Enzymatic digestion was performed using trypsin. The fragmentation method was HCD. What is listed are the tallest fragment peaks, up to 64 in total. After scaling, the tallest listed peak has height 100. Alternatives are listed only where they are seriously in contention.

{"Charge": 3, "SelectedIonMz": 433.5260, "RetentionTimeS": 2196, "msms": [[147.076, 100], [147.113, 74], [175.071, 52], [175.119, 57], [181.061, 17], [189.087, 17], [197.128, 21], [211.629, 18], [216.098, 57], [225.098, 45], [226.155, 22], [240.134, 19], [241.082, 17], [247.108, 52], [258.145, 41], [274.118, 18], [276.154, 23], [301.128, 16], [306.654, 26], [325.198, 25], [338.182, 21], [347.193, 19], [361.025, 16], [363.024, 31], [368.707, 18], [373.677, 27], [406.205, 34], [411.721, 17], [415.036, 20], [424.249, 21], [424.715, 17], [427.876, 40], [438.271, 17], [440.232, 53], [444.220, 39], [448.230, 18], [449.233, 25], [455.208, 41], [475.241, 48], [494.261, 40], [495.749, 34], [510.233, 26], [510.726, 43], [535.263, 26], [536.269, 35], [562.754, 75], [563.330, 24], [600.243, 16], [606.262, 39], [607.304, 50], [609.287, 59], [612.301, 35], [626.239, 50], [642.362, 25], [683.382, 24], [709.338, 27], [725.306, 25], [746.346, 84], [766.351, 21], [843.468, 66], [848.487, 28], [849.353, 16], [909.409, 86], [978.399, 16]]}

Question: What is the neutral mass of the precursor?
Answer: Neutral mass = 3 × (m/z − 1.00728) = 1297.556 Da.

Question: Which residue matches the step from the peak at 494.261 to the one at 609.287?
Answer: Gap of 115.026 observed, consistent with residue mass 115.027 for aspartate (D).

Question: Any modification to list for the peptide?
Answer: No, there is none to report.

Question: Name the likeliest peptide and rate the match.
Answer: SSSQYHDFAEK
Certainty: 99%
Close rivals: none found

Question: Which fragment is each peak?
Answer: 147.08 -> a2 | 147.11 -> y1 | 175.07 -> b2 | 258.15 -> y2-H2O | 276.15 -> y2 | 347.19 -> y3 | 373.68 -> y6++ | 455.21 -> y7++ | 494.26 -> y4 | 510.23 -> y8-H2O++ | 510.73 -> y8-NH3++ | 562.75 -> y9++ | 609.29 -> y5 | 746.35 -> y6 | 909.41 -> y7